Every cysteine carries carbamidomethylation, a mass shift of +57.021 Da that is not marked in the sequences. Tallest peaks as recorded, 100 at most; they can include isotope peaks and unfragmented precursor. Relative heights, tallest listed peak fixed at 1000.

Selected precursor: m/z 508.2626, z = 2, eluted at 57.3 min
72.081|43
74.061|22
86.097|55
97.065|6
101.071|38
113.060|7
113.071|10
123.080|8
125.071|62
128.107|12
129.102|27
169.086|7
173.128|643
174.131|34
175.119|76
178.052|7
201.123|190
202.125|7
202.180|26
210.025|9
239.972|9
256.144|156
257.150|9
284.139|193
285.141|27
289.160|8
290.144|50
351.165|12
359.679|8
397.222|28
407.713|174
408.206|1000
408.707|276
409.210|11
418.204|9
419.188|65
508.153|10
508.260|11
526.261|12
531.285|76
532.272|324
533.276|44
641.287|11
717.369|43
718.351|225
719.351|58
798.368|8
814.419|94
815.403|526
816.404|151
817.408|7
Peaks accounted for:
y1: 175.119
y2: 290.144
y3: 419.188
y4: 532.272
y5: 718.351
y5^2: 359.679
y6: 815.403
y6^2: 408.206
b2: 201.123
y5-17^2: 351.165
a1: 74.061
a2: 173.128
p^2: 508.260
internal PW-28: 256.144
internal PW: 284.139
internal PWL: 397.222
internal PWLE: 526.261
internal PWLEN(+0.98): 641.287
imm. V: 72.081
imm. L/I: 86.097
a2 M+1: 174.131
b2 M+1: 202.125
internal PW-28 M+1: 257.150
internal PW M+1: 285.141
y6^2 M+1: 408.707
y6^2 M+2: 409.210
y4 M+1: 533.276
y5 M+1: 719.351
y6 M+1: 816.404
y6 M+2: 817.408
Possible identities: {"TVPWLEN(+0.98)R": "secure, 99%"}
Elemental formula: C46H70N12O14
Calculated monoisotopic mass: 1014.5134 Da
Backbone bonds with an ion: 6 of 7
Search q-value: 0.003
Organism: Mus musculus
Residues the ladder does not order: T1-V2

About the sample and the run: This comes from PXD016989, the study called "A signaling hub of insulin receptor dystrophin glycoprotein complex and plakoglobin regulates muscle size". The sample under study is from Mus musculus. Sample details: extract: anion exchange (Resource Q) protein complex fraction, SDS-PAGE lane in-gel digest. Peptides were produced with trypsin as the protease. Precursors were fragmented using HCD; instrument: Q Exactive.